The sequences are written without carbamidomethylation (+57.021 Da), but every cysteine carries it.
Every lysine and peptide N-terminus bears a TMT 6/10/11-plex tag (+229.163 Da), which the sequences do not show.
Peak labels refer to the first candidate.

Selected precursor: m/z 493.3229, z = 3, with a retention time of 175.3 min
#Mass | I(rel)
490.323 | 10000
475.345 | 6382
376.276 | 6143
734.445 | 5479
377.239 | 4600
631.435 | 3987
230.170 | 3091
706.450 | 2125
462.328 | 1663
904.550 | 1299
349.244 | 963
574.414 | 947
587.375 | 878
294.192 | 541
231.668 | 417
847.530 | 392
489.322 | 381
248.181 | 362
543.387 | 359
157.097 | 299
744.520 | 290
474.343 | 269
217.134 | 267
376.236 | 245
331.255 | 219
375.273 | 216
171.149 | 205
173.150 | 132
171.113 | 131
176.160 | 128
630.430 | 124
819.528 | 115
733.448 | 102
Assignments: 376.276 -> y1, 475.345 -> y2, 574.414 -> y3, 631.435 -> y4, 744.520 -> y5, 377.239 -> b1, 490.323 -> b2, 587.375 -> b3, 734.445 -> b4, 847.530 -> b5, 904.550 -> b6, 349.244 -> a1, 462.328 -> a2, 706.450 -> a4, 819.528 -> a5, 157.097 -> int(GV), 171.113 -> int(IG), 230.170 -> intact tag
Call: FIPFIGVVK
P(correct): 99%
Mass error: -0.4 ppm
Explained intensity: 92%
Protein's organism: Homo sapiens
Observed mass: 1476.947 Da
Residues the ladder does not order: none

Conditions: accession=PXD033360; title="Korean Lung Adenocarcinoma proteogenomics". Biological source: Homo sapiens. Digested with trypsin. Spectra were acquired by HCD fragmentation; the instrument was Q Exactive.